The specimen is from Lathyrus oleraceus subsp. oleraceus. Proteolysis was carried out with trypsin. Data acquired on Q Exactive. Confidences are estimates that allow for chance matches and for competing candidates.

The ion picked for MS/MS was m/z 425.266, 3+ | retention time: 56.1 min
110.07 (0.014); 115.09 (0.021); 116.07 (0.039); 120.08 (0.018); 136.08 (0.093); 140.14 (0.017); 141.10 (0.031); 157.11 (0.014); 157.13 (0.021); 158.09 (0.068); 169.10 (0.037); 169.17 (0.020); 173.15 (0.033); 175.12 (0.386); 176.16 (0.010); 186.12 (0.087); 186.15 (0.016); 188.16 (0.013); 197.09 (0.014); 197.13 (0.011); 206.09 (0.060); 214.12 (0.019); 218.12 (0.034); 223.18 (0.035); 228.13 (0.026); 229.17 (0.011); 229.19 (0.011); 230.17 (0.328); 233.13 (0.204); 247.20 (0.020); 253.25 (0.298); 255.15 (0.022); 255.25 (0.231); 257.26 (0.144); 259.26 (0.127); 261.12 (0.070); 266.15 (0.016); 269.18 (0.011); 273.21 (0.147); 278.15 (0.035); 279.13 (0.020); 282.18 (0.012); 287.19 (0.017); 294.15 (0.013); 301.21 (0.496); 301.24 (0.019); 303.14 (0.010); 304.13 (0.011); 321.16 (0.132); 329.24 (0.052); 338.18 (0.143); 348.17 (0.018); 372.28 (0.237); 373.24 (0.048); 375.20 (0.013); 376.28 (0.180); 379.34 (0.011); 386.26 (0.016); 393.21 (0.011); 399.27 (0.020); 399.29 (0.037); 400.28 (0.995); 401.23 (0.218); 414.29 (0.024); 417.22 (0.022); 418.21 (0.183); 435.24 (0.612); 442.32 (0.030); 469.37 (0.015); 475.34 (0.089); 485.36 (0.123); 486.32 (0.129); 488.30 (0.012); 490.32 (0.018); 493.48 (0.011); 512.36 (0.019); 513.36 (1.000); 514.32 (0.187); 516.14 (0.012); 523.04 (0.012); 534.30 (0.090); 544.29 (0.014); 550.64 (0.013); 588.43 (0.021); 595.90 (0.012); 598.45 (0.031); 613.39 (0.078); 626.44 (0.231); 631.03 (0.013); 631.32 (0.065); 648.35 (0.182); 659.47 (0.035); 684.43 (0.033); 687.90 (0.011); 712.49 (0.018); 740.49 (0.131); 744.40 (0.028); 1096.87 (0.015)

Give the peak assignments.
{"b_3": 513.36, "b_2": 400.28, "y_3": 435.24, "b_1": 301.21, "y_1": 175.12, "whole tag": 230.17, "a_2": 372.28, "b_4": 626.44, "internal PY-28": 233.13, "y_3-17": 418.21, "y_5": 648.35, "a_1": 273.21, "y_2": 338.18, "y_2-17": 321.16, "b_5": 740.49, "a_3": 485.36, "imm. Y": 136.08, "y_4": 534.30, "internal NV-28": 186.12, "internal PY": 261.12, "y_1-17": 158.09, "y_5-17": 631.32, "y_3^2": 218.12, "a_4": 598.45, "y_6-17": 744.40, "internal IN": 228.13, "y_3-18": 417.22, "internal NV": 214.12, "a_5": 712.49, "y_1-18": 157.11, "internal VP": 197.13}

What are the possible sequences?
[TMT6plex]-AVLINVPYR
P(correct): 0.99

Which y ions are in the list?
y1, y2, y3, y4 and y5.

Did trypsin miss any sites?
No missed sites.